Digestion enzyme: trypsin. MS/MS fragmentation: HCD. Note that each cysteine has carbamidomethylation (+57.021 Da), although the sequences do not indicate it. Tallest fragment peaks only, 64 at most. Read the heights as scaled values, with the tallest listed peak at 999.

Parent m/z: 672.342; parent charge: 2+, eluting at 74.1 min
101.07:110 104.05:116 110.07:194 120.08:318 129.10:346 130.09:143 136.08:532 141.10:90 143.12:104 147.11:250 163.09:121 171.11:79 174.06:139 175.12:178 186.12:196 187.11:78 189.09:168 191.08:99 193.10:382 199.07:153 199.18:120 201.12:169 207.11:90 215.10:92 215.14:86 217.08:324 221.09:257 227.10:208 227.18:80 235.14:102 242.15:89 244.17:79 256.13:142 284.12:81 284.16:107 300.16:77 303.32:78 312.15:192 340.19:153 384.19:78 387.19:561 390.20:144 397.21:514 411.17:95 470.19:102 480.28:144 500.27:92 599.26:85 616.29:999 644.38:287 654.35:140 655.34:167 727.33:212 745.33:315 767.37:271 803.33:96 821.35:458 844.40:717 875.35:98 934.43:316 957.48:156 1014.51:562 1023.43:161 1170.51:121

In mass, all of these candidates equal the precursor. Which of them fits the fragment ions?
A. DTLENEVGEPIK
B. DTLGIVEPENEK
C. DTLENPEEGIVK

Candidate B, DTLGIVEPENEK.

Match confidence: 99%
Ions assigned:
* 147.11 = y(1)
* 390.20 = y(3)
* 616.29 = y(5)
* 745.33 = y(6)
* 844.40 = y(7)
* 957.48 = y(8)
* 1014.51 = y(9)
* 217.08 = b(2)
* 387.19 = b(4)
* 500.27 = b(5)
* 129.10 = y(1)-H2O
* 130.09 = y(1)-NH3
* 599.26 = y(5)-NH3
* 727.33 = y(6)-H2O
* 199.07 = b(2)-H2O
* 312.15 = b(3)-H2O
* 189.09 = a(2)
* 470.19 = internal EPEN